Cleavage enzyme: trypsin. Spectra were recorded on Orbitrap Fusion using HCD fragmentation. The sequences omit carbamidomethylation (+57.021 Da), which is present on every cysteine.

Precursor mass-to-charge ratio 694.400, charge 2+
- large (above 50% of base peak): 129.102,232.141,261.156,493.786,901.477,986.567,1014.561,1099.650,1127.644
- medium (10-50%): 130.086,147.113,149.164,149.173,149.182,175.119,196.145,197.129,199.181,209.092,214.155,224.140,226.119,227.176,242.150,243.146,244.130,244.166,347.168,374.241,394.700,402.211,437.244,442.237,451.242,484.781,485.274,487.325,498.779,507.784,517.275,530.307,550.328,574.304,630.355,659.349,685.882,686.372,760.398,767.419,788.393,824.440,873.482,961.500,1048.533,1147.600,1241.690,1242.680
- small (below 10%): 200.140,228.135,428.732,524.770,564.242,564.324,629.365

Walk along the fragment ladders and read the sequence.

The precursor m/z of 694.400 at charge 2+ translates to a neutral mass of 1386.785 Da.

y series, C-terminal end first, starting from the mass of water plus a proton (19.018):
y1 147.113: +128.095 = K
y2 261.156: +114.043 = N
y3 374.241: +113.085 = L/I
y4 487.325: +113.084 = L/I
Whole peptide (MH+) minus the last y ion: 900.47 = a stretch of undetermined residues

b ions read from the N-terminal end; the starting point is a proton (1.007):
b 402.211: +401.204 = a stretch of undetermined residues
b 530.307: +128.096 = K
b 659.349: +129.042 = E
b 788.393: +129.044 = E
b 901.477: +113.084 = L/I
b 1014.561: +113.084 = L/I
b 1127.644: +113.083 = L/I
b 1241.690: +114.046 = N
Mass difference, last b ion to MH+ minus H2O: 128.09 = K

Together the steps give <gap 401.204>KEELLLNK, with each open stretch written as its mass. Read L as L or I.

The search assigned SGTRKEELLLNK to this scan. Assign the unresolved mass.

Gap 401.204 -> SGTR (401.202)
Calculated mass 1386.783 Da; observed 1386.785 Da.

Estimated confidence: 99%
Fragment matches: y1-H2O 129.10, y1-NH3 130.09, y1 147.11, y2-H2O 243.15, y2-NH3 244.13, y2 261.16, y3 374.24, b7^2 394.70, b4 402.21, b8-H2O^2 442.24, b8^2 451.24, y4 487.33, b9-H2O^2 498.78, b9^2 507.78, b5 530.31, b10^2 564.32, b6 659.35, precursor-NH3^2 685.88, a7 760.40, b7 788.39, a8 873.48, b8 901.48, a9 986.57, b9 1014.56, a10 1099.65, b10 1127.64, b11 1241.69